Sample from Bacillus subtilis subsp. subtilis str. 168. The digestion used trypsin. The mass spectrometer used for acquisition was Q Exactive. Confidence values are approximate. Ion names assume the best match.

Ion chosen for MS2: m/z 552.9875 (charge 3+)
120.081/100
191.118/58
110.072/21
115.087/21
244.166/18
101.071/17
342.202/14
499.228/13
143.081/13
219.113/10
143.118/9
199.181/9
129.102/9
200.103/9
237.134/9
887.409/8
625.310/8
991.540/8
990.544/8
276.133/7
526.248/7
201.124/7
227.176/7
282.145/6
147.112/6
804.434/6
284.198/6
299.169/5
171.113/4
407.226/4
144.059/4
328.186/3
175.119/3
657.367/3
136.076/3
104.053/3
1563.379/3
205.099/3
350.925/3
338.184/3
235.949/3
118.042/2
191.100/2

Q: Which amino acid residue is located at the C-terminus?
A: Lysine (K)

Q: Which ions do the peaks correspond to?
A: 147.112 -> y1, 244.166 -> y2, 407.226 -> y3, 657.367 -> y5, 804.434 -> y6, 990.544 -> y8, 143.081 -> b2, 129.102 -> y1-H2O, 115.087 -> a2, 143.118 -> internal-GL-CO, 171.113 -> internal-GL, 199.181 -> internal-LL-CO, 200.103 -> internal-AQ, 201.124 -> internal-LS, 227.176 -> internal-LL, 284.198 -> internal-GLL, 299.169 -> internal-QGL, 101.071 -> immonium Q, 110.072 -> immonium H, 120.081 -> immonium F, 136.076 -> immonium Y, 991.540 -> y8 isotope

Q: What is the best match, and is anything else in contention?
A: AAQGLLLSVFHLYPK (confidence 99%)

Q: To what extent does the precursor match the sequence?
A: Error in ppm: +0.5 (calculated m/z 552.9872).